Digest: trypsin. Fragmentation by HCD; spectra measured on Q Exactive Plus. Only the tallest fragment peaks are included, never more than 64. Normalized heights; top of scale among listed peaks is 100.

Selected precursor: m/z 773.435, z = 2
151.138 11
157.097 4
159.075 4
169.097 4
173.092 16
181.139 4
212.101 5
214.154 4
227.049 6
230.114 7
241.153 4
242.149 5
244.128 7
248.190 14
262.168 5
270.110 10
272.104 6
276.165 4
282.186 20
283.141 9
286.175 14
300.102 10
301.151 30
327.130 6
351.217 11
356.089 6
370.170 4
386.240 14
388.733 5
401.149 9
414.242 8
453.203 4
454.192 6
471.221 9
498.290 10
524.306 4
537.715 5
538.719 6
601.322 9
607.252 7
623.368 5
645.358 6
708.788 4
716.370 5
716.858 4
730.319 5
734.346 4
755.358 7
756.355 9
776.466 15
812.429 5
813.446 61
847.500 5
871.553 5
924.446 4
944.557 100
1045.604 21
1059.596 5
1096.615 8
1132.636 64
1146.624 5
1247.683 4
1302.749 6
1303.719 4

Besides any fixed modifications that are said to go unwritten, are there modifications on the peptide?
Yes, it is modified: a heavy SILAC label on R17.

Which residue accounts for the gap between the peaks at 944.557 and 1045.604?
Gap of 101.047 observed, consistent with residue mass 101.048 for threonine (T).

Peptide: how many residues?
Its length is 17 residues.

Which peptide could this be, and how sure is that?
{"TAAGISTPAPVAGLGPR[Label:13C(6)15N(4)]": "almost certain, 99%"}

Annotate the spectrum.
944.557 = y10, 1132.636 = y12, 301.151 = b4, 1045.604 = y11, 173.092 = b2, 776.466 = y8, 386.240 = a5, 283.141 = b4-H2O, 414.242 = b5, 244.128 = b3, 1302.749 = y14, 388.733 = y8++, 847.500 = y9, 623.368 = y13++, 242.149 = AGI internal, 169.097 = PA internal

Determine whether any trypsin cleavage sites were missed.
No missed sites.

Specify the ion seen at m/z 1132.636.
m/z 1132.636 is y12: the last 12 residues (STPAPVAGLGPR), charge 1+.

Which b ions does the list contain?
b2, b3, b4 and b5.

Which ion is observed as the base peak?
Ion: y10. m/z: 944.557. Corresponds to the last 10 residues (PAPVAGLGPR), charge 1+.